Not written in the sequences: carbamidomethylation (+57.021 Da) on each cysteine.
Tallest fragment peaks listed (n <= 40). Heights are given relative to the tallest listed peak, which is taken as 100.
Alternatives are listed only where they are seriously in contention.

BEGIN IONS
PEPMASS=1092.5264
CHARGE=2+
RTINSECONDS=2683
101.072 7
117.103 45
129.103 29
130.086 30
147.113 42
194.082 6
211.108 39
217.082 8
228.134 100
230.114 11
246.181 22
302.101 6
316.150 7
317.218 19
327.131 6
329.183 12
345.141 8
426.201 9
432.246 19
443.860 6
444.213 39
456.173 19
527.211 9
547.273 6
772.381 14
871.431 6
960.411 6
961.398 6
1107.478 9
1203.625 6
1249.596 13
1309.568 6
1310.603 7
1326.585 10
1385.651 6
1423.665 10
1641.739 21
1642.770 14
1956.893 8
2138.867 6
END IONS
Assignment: VQTDVSMFANRYPQDDAVK
P(correct): 0.99
Mass error: +3.0 ppm
Share of listed intensity explained: 74%
Cleavages seen: 10 of 18
Neutral mass: 2183.038 Da
Order taken from the database: V1-Q2, V5-R11, P13-Q14
Labelled peaks: y1 147.113 | y2 246.181 | y3 317.218 | y4 432.246 | y5 547.273 | y7 772.381 | y17 1956.893 | b2 228.134 | b3 329.183 | b4 444.213 | b11 1249.596 | y1-18 129.103 | y1-17 130.086 | b2-17 211.108 | b4-18 426.201 | internal TD 217.082 | internal QT 230.114 | internal DDA 302.101 | internal TDV 316.150 | internal QTD-18 327.131 | internal QTD 345.141 | internal PQDD 456.173 | internal PQDDA 527.211 | imm(Q) 101.072

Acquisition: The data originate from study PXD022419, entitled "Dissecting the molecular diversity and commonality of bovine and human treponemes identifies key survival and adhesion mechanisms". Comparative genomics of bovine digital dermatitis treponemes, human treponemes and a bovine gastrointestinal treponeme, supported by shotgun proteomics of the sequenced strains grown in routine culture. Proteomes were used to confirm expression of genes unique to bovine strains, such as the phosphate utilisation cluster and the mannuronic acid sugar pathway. Sample details: material: cell pellet. Cleaved with trypsin. The mass spectrometer used for acquisition was Q Exactive.